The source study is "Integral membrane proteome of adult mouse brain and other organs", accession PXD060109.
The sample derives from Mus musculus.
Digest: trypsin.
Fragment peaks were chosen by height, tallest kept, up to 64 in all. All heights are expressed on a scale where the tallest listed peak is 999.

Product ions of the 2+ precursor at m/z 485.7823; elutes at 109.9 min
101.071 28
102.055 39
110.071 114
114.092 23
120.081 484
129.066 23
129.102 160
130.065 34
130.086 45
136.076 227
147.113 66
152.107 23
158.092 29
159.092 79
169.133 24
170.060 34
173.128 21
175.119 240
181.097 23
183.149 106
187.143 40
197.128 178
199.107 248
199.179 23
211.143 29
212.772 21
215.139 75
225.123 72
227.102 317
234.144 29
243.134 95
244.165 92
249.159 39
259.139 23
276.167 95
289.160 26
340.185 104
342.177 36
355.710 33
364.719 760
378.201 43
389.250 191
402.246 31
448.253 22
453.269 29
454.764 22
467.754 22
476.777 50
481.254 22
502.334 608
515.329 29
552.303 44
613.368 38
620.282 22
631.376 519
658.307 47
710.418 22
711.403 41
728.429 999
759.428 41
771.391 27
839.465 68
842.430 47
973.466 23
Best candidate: LPEELITR (confidence 99%)
Monoisotopic mass: 969.5495 Da; Mass error: +0.6 ppm; Bonds covered: 6 of 7; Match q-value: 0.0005; Source protein: Large ribosomal subunit protein bL9m (Mrpl9, Q8CA04); Organism: Mus musculus
Assigned peaks: E immonium at 102.055, y1-17 at 158.092, y1 at 175.119, a2 at 183.149, b2 at 211.143, y2-17 at 259.139, y2 at 276.167, b3 at 340.185, y3 at 389.250, precursor-18^2 at 476.777, y4 at 502.334, y5-18 at 613.368, y5 at 631.376, y7-18 at 839.465
Further peaks fit a co-eluting peptide: WSLPMALSVC(+57.02)HR (3+, m/z 486.24): y5 at 658.307, y6 at 771.391, y7 at 842.430, y8 at 973.466